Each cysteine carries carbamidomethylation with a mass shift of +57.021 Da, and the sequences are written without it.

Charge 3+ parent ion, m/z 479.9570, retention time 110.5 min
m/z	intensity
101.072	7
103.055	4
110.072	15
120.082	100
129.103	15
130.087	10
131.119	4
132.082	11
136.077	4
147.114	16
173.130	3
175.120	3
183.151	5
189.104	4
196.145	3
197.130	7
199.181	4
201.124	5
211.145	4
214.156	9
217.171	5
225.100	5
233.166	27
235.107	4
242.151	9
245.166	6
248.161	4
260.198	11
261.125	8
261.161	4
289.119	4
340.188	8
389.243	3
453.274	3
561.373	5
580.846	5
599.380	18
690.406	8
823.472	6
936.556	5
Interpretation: FLQLLSHPIELK (0.99)
Modified residues: none | Molecular formula: C69H112N16O17 | Share of listed intensity explained: 77% | Backbone bonds with an ion: 7 of 11 | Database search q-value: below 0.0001 | Measured neutral mass: 1436.849 Da
Assignments: 147.114: y1 | 260.198: y2 | 389.243: y3 | 599.380: y5 | 823.472: y7 | 936.556: y8 | 261.161: b2 | 129.103: y1-H2O | 130.087: y1-NH3 | 580.846: y10-NH3++ | 233.166: a2 | 173.130: int LS-CO | 183.151: int PI-CO | 201.124: int LS | 211.145: int PI | 214.156: int LQ-CO | 225.100: int SH | 242.151: int LQ | 340.188: int PIE | 453.274: int PIEL | 101.072: imm(Q) | 110.072: imm(H) | 120.082: imm(F)

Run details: The analysed material came from Candida albicans. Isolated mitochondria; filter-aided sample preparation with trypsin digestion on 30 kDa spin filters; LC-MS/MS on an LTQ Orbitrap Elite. Experimental condition: material: isolated mitochondria; extract: FASP trypsin digest. Enzyme: trypsin. Instrument used: LTQ Orbitrap Elite. Fragmentation used: HCD.